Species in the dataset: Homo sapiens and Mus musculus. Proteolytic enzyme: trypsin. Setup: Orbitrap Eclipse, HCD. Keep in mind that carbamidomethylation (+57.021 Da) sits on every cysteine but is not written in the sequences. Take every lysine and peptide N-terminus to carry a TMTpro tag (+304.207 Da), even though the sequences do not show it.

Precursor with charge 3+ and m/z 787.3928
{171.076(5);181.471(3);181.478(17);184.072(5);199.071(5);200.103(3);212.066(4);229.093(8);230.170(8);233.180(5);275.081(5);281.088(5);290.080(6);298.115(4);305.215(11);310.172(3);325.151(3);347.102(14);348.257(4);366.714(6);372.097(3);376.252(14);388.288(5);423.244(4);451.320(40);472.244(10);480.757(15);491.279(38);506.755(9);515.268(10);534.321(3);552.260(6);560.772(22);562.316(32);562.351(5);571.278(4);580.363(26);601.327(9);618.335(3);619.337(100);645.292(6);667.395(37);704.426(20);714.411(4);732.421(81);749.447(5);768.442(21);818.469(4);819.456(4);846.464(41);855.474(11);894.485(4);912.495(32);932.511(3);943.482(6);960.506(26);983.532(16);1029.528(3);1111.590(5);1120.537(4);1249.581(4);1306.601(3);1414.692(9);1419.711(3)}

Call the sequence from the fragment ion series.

At charge 3+, a precursor m/z of 787.3928 gives a neutral mass of 2359.157 Da.

From the C-terminus, the y series, with water plus one proton (19.018) as its origin:
y1 451.320: +432.302 = K(+304.21)
y2 580.363: +129.043 = E
y3 667.395: +87.032 = S
y4 768.442: +101.047 = T
y5 855.474: +87.032 = S
y6 912.495: +57.021 = G
y7 983.532: +71.037 = A
y? 1111.590: +128.058 = a gap that may be Q, or A + G (this step gives no order)
End of the y ladder to MH+: 1248.57 = a gap, left open

The b ions, taken from the N-terminus, build up from a proton (1.007):
b1 376.252: +375.245 = A with the terminal +304.21
b2 491.279: +115.027 = D
b3 562.316: +71.037 = A
b4 619.337: +57.021 = G
b5 732.421: +113.084 = L/I
b6 846.464: +114.043 = N
b7 960.506: +114.042 = N
b8 1120.537: +160.031 = C(+57.02)
b9 1249.581: +129.044 = E
b10 1306.601: +57.020 = G

Joining the ladders at b 1306.601 and y 983.532: 71.04 = A

Record: peptide ADAGLNNCEGAAGSTSEK, matched; mass 2359.157 Da, calculated. Note that the steps do not separate L from I.

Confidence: near certain, 99%
Fragment annotation:
200.103 int(GAA)
229.093 int(NN)
275.081 int(NC)
290.080 int(CE)
305.215 tag ion
347.102 int(CEG)
348.257 a1
376.252 b1
451.320 y1
491.279 b2
534.321 a3
562.316 b3
562.351 y2-H2O
580.363 y2
601.327 b4-H2O
619.337 b4
667.395 y3
704.426 a5
714.411 b5-H2O
732.421 b5
768.442 y4
818.469 a6
846.464 b6
855.474 y5
894.485 y6-H2O
912.495 y6
932.511 a7
943.482 b7-NH3
960.506 b7
983.532 y7
1111.590 y9
1120.537 b8
1249.581 b9
1306.601 b10